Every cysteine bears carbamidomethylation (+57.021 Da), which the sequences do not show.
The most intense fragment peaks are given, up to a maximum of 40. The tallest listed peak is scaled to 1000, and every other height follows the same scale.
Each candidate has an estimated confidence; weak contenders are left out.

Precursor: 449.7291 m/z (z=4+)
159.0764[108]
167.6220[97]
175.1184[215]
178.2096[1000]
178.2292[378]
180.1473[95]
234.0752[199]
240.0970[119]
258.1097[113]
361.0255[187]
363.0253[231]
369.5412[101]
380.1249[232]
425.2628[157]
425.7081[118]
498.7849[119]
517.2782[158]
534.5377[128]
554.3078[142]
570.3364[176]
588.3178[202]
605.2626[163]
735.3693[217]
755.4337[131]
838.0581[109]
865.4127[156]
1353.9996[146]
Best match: EQGDLQEK(+114.04)SLEHLR
Posterior probability: 0.90
Elemental formula: C74H122N24O28; Error: +0.7 ppm; Intensity explained: 17%; Bond coverage: 5 of 13; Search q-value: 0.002; Protein match: Pericentrin (PCNT, O95613); Species: Homo sapiens; Residues the ladder does not order: E1-Q2, G3-E7, K8-L10, H12-L13
Fragment annotation: y1 at 175.1184 | y3 at 425.2628 | y4 at 554.3078 | y7 2+ at 498.7849 | b2-H2O at 240.0970 | b2 at 258.1097

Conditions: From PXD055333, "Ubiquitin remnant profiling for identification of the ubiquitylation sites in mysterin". Organism: Homo sapiens. Sample details: strain: HEK293T; material: cells; genotype: mysterin wild type overexpression; extract: K-ε-GG ubiquitin remnant peptide enrichment. Digestion enzyme: trypsin. Fragmentation: HCD; instrument: Orbitrap Fusion Lumos.